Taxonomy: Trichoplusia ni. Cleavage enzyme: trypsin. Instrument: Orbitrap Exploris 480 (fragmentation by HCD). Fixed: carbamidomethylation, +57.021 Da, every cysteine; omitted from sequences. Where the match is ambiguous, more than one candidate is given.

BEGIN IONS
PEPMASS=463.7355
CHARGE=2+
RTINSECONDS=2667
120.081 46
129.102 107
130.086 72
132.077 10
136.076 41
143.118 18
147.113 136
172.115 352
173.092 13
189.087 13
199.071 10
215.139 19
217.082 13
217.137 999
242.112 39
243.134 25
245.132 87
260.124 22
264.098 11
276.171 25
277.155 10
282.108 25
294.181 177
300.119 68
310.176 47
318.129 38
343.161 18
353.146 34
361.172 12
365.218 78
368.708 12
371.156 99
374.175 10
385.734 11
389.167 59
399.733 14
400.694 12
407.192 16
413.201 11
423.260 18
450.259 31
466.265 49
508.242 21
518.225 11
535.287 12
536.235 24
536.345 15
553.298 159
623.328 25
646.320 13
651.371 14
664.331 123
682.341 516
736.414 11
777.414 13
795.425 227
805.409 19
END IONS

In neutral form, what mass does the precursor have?
Applying (m/z − 1.00728) × 2 yields 925.456 Da.

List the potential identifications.
MIESTAFK
Assignment confidence: high, 99%

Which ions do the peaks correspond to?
{"a2": 217.137, "y6": 682.341, "y7": 795.425, "y2": 294.181, "y5": 553.298, "y1": 147.113, "y6-H2O": 664.331, "y1-H2O": 129.102, "b2": 245.132, "y3": 365.218, "y1-NH3": 130.086, "int. EST-H2O": 300.119, "int. ESTA": 389.167, "y4": 466.265, "immonium F": 120.081, "int. STA-H2O": 242.112, "int. EST": 318.129, "int. IE": 243.134, "y2-H2O": 276.171, "int. STA": 260.124, "int. IE-CO": 215.139, "int. STAF": 407.192, "int. ST": 189.087, "int. ES": 217.082, "int. TA": 173.092, "y7-H2O": 777.414, "y5-H2O": 535.287, "int. ES-H2O": 199.071, "b3": 374.175, "y5++": 277.155}